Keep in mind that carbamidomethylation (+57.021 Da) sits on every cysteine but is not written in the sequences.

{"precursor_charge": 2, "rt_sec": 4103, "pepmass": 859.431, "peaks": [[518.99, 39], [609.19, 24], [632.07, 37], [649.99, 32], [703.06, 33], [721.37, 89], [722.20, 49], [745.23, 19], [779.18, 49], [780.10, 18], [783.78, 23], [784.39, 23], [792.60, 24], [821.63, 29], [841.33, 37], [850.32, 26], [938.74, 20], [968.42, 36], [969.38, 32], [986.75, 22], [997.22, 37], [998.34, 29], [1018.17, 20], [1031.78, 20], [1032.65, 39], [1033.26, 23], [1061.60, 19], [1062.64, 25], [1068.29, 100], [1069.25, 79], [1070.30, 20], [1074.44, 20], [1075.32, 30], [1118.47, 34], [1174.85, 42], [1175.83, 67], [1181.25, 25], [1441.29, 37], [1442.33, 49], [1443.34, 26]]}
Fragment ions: b4-H2O 518.99 | y5 609.19 | b5-H2O 632.07 | b5 649.99 | b6-H2O 703.06 | y13++ 721.37 | y6 722.20 | y7 779.18 | y7 13C 780.10 | precursor-H2O++ 850.32 | y9 997.22 | y9 13C 998.34 | y10 1068.29 | y10 13C 1069.25 | y11 1181.25
Best hit: EM[Oxidation]PYIASMGIYVISK
Certainty: 99%
PTMs: oxidation on M2
Molecular formula: C78H124N16O23S2
Theoretical neutral mass: 1716.8467 Da
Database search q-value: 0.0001
Residues whose order the peaks leave open: E1-M2, P3-Y4, S7-M8, Y11-K15

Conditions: The protein sample was treated with trypsin for digestion. The experiment used CID for fragmentation. Low-resolution MS/MS; allow 0.5 m/z on fragment masses.